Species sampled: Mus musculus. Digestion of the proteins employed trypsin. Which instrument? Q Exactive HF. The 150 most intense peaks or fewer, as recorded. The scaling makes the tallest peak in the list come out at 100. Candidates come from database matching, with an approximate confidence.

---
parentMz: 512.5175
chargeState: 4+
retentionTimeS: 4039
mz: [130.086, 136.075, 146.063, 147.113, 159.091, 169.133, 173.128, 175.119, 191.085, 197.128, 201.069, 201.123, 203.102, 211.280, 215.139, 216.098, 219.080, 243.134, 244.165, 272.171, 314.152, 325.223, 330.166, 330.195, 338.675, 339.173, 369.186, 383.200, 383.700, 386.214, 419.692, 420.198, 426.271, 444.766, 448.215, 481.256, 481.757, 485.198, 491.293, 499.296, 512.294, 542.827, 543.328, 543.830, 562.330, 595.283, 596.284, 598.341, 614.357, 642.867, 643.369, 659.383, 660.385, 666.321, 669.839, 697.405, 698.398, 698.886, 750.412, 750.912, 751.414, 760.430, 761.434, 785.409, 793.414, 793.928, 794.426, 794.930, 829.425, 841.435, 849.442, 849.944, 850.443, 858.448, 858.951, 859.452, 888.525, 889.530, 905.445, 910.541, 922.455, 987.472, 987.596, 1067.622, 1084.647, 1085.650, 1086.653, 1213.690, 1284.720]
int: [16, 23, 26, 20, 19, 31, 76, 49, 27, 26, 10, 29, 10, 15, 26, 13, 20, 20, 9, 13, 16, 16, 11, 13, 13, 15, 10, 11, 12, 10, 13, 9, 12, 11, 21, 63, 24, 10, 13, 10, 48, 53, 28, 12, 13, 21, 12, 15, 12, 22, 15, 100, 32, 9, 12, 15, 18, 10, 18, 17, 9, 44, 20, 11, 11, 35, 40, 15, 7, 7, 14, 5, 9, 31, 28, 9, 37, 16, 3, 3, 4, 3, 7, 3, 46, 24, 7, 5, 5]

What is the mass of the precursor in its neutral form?
2046.041 Da, found by subtracting 1.00728 from the m/z and multiplying the difference by 4.

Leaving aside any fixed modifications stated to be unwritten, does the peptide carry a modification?
No modification to report.

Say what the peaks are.
| m/z | ion |
|---|---|
| 175.119 | y1 +R |
| 491.293 | y4 +STK |
| 562.330 | y5 +A |
| 659.383 | y6 +P |
| 330.195 | y6^2 |
| 760.430 | y7 +T |
| 888.525 | y8 +K |
| 444.766 | y8^2 |
| 987.596 | y9 +V |
| 1084.647 | y10 +P |
| 542.827 | y10^2 |
| 1213.690 | y11 +E |
| 1284.720 | y12 +A |
| 642.867 | y12^2 |
| 750.412 | y14^2 +SQ |
| 793.928 | y15^2 +S |
| 858.448 | y16^2 +E |
| 219.080 | b2 +MS |
| 1067.622 | y10-17 |
| 598.341 | y11-18^2 |
| 785.409 | y15-17^2 |
| 849.442 | y16-18^2 |
| 201.069 | b2-18 |
| 314.152 | b3-18 |
| 191.085 | a2 |
| 169.133 | int PV-28 |
| 173.128 | int SL-28 |
| 197.128 | int PV |
| 201.123 | int SL |
| 215.139 | int LE-28 |
| 216.098 | int SQ |
| 243.134 | int LE |
| 325.223 | int PVK |
| 330.166 | int SLE |
| 426.271 | int PVKT |
| 543.328 | y10^2 M+1 |
| 543.830 | y10^2 M+2 |
| 643.369 | y12^2 M+1 |
| 660.385 | y6 M+1 |
| 750.912 | y14^2 M+1 |
| 751.414 | y14^2 M+2 |
| 761.434 | y7 M+1 |
| 794.426 | y15^2 M+1 |
| 794.930 | y15^2 M+2 |
| 849.944 | y16-18^2 M+1 |
| 850.443 | y16-18^2 M+2 |
| 858.951 | y16^2 M+1 |
| 859.452 | y16^2 M+2 |
| 889.530 | y8 M+1 |
| 1085.650 | y10 M+1 |
| 1086.653 | y10 M+2 |

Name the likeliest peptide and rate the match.
1. MSLESSQAEPVKTPASTKR, probability 99%